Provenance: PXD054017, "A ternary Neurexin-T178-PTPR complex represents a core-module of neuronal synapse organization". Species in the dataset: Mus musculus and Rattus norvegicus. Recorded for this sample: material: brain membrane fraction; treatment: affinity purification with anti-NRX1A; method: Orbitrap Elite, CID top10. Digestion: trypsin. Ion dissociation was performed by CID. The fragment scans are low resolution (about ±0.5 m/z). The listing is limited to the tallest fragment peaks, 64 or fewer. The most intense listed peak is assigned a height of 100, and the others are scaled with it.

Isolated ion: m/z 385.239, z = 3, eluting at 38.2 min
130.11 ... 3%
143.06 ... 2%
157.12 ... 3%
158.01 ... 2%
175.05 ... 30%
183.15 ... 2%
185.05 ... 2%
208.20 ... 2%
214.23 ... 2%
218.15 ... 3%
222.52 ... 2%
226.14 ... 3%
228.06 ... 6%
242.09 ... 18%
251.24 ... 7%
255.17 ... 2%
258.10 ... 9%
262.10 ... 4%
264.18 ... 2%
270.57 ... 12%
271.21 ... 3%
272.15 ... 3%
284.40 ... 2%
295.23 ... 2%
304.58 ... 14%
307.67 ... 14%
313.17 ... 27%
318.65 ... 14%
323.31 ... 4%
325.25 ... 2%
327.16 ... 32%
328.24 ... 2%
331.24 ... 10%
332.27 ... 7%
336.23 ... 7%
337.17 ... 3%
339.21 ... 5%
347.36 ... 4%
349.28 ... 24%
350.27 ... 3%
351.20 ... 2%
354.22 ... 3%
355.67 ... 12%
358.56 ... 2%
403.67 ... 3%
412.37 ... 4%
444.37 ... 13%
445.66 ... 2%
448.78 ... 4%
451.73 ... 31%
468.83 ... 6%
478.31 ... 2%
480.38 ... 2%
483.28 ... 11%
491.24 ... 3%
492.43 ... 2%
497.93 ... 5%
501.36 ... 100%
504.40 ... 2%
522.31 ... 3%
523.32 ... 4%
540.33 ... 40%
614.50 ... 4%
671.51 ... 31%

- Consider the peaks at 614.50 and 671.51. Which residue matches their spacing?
  A difference of 57.01 is observed; it matches glycine (G), residue mass 57.02.

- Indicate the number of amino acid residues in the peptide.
  It contains 11 residues.

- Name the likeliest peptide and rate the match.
  RTPQGIGLLAK
Est. probability: 99%

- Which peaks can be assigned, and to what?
  y2 = 218.15; y3 = 331.24; y4 = 444.37; y5 = 501.36; y5(2+) = 251.24; y6 = 614.50; y6(2+) = 307.67; y7 = 671.51; y7(2+) = 336.23; y9(2+) = 448.78; b2 = 258.10; b4 = 483.28; b4(2+) = 242.09; b5 = 540.33; b5(2+) = 270.57; b7(2+) = 355.67; b8(2+) = 412.37; b9(2+) = 468.83; b10(2+) = 504.40; y3-18 = 313.17; b5-18 = 522.31; b6(2+) or a3 = 327.16

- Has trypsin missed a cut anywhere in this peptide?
  The missed-cleavage count is 1, with no cut after R1.

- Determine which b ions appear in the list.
  b2, b4, b5, b7, b8, b9 and b10.